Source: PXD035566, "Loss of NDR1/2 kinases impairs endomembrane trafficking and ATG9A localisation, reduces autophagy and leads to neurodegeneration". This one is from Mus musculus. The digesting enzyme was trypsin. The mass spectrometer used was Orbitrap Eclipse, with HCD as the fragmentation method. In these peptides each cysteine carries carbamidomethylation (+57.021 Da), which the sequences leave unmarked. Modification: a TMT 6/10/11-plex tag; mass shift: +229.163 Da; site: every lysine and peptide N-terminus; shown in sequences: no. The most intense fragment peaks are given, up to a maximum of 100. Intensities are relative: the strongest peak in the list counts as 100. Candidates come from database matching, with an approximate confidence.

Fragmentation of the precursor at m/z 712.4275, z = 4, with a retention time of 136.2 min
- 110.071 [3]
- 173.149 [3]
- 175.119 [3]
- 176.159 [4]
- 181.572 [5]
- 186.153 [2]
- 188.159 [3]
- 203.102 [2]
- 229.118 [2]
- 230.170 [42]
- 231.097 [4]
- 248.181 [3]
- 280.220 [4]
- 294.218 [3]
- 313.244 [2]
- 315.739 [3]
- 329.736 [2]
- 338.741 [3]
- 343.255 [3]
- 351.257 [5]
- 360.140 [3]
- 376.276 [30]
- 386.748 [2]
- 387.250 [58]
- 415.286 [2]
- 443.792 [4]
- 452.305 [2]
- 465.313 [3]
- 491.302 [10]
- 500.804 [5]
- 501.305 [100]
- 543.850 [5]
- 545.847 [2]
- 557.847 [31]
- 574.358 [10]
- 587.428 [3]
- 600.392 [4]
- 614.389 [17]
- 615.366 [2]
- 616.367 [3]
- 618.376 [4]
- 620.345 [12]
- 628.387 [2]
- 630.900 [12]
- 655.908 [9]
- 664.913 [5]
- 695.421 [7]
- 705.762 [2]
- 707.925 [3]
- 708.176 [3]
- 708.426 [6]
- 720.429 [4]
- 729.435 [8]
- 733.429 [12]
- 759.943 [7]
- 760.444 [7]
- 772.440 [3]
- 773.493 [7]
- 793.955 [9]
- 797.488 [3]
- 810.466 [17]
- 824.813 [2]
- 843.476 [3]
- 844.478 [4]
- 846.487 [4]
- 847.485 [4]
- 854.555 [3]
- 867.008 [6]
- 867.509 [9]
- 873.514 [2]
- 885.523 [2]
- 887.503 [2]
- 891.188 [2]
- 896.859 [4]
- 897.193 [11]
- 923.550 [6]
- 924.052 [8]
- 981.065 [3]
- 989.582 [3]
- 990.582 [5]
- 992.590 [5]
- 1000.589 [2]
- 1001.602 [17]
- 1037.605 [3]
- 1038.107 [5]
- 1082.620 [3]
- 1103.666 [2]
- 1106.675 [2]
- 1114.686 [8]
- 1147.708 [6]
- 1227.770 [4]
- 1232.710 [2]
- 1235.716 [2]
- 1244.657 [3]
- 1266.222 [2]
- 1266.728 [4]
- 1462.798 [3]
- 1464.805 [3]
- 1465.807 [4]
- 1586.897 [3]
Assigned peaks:
m/z 501.305: b5(2+)
m/z 387.250: b3(2+)
m/z 230.170: tag ion
m/z 557.847: b6(2+)
m/z 376.276: y1
m/z 810.466: y10(2+)
m/z 614.389: b7(2+)
m/z 1001.602: b5
m/z 733.429: y4
m/z 630.900: y7(2+)
m/z 620.345: y3
m/z 574.358: y6(2+)
m/z 491.302: y2
m/z 867.509: y11(2+) iso1
m/z 793.955: b10(2+)
m/z 655.908: b8-H2O(2+)
m/z 729.435: b9(2+)
m/z 1114.686: b6
m/z 924.052: y12(2+) iso1
m/z 760.444: y9(2+) iso1
m/z 773.493: b3
m/z 759.943: y9(2+)
m/z 695.421: y8(2+)
m/z 867.008: y11(2+)
m/z 708.426: p-NH3(4+) iso1
m/z 923.550: y12(2+)
m/z 1147.708: y6
m/z 1038.107: y14(2+) iso1
m/z 664.913: b8(2+)
m/z 1227.770: b7
m/z 600.392: internal-KLE
m/z 231.097: internal-TE
m/z 443.792: b4(2+)
m/z 720.429: b9-H2O(2+)
m/z 708.176: p-NH3(4+)
m/z 981.065: y13(2+)
m/z 294.218: b1(2+)
m/z 360.140: internal-TEE
m/z 587.428: b1
m/z 1037.605: y14(2+)
m/z 1586.897: b10
m/z 707.925: p-H2O(4+)
m/z 545.847: y5(2+)
m/z 229.118: internal-DI
m/z 329.736: b2(2+)
m/z 415.286: internal-GK
m/z 203.102: internal-TE-CO
Peptide call: KADIDLLTEEIGKLEDK
Reliability: firm
Competing matches: none close
Chemical formula: C116[13C]16H224N24[15N]4O39; Monoisotopic mass: 2845.6824 Da; Bonds covered: 16 of 16; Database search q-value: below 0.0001; Source protein: Sorting nexin-7 (Snx7, Q9CY18); Location: 306-322; Species: Mus musculus; Measured neutral mass: 2845.681 Da; Residues the ladder does not order: none